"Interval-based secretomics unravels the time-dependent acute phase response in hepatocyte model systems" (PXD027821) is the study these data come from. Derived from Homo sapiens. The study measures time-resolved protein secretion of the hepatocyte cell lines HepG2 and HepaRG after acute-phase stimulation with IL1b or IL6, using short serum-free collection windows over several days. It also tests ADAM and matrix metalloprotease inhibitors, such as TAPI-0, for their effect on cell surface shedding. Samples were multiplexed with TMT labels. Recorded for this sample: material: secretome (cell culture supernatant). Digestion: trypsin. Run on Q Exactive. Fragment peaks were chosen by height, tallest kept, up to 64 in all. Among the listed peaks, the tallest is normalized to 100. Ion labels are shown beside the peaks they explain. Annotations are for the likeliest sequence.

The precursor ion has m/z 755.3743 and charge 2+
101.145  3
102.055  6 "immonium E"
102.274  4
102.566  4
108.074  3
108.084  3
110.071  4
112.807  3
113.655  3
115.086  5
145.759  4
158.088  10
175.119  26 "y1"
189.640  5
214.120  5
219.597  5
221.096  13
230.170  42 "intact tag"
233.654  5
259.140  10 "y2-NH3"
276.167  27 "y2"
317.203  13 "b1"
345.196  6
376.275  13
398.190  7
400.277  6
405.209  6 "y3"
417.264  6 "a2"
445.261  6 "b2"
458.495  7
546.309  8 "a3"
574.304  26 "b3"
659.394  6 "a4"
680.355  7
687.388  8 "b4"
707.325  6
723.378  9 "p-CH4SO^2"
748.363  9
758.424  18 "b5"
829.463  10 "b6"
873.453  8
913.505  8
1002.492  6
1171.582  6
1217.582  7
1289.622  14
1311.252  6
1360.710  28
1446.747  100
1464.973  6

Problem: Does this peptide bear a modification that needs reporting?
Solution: Yes, this peptide has a TMT 6/10/11-plex tag on the N-terminus and oxidation on M7.

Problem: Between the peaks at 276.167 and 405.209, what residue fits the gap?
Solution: The two peaks differ by 129.042; this matches glutamate (E), residue mass 129.043.

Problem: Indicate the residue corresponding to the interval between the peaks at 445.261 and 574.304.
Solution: With a residue mass of 129.043, glutamate (E) matches the gap of 129.043.

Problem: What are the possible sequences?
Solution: (+229.16)-SQELAAM(+15.99)EETR (prob. 0.99)